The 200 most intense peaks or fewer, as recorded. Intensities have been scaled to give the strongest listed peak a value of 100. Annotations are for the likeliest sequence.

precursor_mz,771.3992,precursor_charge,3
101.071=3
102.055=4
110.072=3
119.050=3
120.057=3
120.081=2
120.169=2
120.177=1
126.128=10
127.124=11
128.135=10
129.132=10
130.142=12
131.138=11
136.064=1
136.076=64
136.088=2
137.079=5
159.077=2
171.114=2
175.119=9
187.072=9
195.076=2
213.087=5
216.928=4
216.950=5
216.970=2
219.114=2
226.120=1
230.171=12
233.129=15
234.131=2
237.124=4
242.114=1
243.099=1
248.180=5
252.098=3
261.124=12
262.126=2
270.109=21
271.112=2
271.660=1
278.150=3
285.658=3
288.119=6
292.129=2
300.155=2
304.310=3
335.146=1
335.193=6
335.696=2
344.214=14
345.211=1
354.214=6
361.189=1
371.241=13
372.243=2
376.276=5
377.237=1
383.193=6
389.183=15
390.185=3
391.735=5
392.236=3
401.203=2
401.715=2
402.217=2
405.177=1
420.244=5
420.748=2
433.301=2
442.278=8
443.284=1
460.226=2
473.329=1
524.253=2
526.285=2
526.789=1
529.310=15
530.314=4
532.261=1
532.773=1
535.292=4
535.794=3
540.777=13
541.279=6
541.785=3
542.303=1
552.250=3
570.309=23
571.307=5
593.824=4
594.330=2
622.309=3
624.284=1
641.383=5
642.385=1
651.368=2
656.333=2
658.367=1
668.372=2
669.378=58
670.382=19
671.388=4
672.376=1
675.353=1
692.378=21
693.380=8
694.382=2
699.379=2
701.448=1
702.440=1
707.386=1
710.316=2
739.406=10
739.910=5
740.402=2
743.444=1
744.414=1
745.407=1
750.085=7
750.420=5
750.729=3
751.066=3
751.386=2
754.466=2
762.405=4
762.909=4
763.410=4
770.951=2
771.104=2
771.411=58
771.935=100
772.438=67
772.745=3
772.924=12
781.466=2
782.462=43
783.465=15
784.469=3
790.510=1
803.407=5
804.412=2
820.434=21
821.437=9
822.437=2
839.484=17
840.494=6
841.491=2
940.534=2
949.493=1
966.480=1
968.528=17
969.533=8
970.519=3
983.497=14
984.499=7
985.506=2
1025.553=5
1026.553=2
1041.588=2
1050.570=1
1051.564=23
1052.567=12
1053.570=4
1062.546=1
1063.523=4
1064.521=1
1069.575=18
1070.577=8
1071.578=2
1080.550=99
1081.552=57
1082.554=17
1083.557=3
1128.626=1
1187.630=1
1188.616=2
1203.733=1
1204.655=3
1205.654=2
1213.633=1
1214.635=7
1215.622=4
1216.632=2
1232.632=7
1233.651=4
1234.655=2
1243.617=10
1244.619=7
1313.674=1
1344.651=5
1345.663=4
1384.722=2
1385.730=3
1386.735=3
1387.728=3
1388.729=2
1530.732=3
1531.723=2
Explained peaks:
* 175.119 = y1 +R
* 371.241 = y3 +PV
* 442.278 = y4 +A
* 529.310 = y5 +S
* 692.378 = y6 +Y
* 820.434 = y7 +Q
* 983.497 = y8 +Y
* 1080.550 = y9 +P
* 540.777 = y9^2+
* 1243.617 = y10 +Y
* 622.309 = y10^2+
* 1344.651 = y11 +T
* 1530.732 = y13 +GE
* 344.214 = b1 +(+229.16)-N
* 570.309 = b3 +PE
* 669.378 = b4 +V
* 782.462 = b5 +I
* 839.484 = b6 +G
* 968.528 = b7 +E
* 1069.575 = b8 +T
* 1232.632 = b9 +Y
* 354.214 = y3-NH3
* 675.353 = y6-NH3
* 803.407 = y7-NH3
* 401.715 = y7-H2O^2+
* 1062.546 = y9-H2O
* 1063.523 = y9-NH3
* 532.261 = y9-NH3^2+
* 651.368 = b4-H2O
* 1051.564 = b8-H2O
* 1214.635 = b9-H2O
* 1215.622 = b9-NH3
* 641.383 = a4
* 754.466 = a5
* 940.534 = a7
* 159.077 = int SA
* 171.114 = int IG
* 187.072 = int GE
* 233.129 = int YP-CO
* 261.124 = int YP
* 270.109 = int GET-H2O
* 288.119 = int GET
* 292.129 = int YQ
* 300.155 = int IGE
* 389.183 = int PYQ
* 401.203 = int IGET
* 552.250 = int YPYQ
* 710.316 = int PYQYSA
* 101.071 = imm(Q)
* 102.055 = imm(E)
* 136.076 = imm(Y)
* 230.171 = cleaved tag
* 126.128 = reporter ion
* 127.124 = reporter ion
* 128.135 = reporter ion
* 129.132 = reporter ion
* 130.142 = reporter ion
* 131.138 = reporter ion
* 137.079 = imm(Y) iso1
* 234.131 = int YP-CO iso1
* 262.126 = int YP iso1
* 271.112 = int GET-H2O iso1
* 372.243 = y3 iso1
* 390.185 = int PYQ iso1
* 402.217 = y7-H2O^2+ iso1
* 443.284 = y4 iso1
* 530.314 = y5 iso1
* 541.279 = y9^2+ iso1
* 541.785 = y9^2+ iso2
* 642.385 = a4 iso1
* 670.382 = b4 iso1
* 671.388 = b4 iso2
* 693.380 = y6 iso1
* 694.382 = y6 iso2
* 783.465 = b5 iso1
* 784.469 = b5 iso2
* 804.412 = y7-NH3 iso1
* 821.437 = y7 iso1
* 822.437 = y7 iso2
* 840.494 = b6 iso1
* 841.491 = b6 iso2
* 969.533 = b7 iso1
* 984.499 = y8 iso1
* 985.506 = y8 iso2
* 1052.567 = b8-H2O iso1
* 1053.570 = b8-H2O iso2
* 1064.521 = y9-NH3 iso1
* 1070.577 = b8 iso1
* 1071.578 = b8 iso2
* 1081.552 = y9 iso1
* 1082.554 = y9 iso2
* 1083.557 = y9 iso3
* 1216.632 = b9-NH3 iso1
* 1244.619 = y10 iso1
* 1345.663 = y11 iso1
* 1531.723 = y13 iso1
First choice: (+229.16)-NPEVIGETYPYQYSAPVR (99%)
Monoisotopic mass: 2311.1688 Da
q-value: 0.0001
Neutral mass: 2311.176 Da
Order not shown by the fragments: P2-E3, P16-V17

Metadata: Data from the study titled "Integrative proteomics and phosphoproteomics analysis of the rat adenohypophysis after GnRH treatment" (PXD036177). Sample source (organism): Rattus norvegicus. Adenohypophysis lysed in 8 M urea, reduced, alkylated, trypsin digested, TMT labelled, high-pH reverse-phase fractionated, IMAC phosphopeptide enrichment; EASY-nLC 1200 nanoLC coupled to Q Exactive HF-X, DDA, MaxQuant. Recorded for this sample: material: adenohypophysis; multiplexed conditions: negative control and GnRH (gonadorelin) treated. Proteolytic enzyme: trypsin. MS/MS fragmentation: HCD.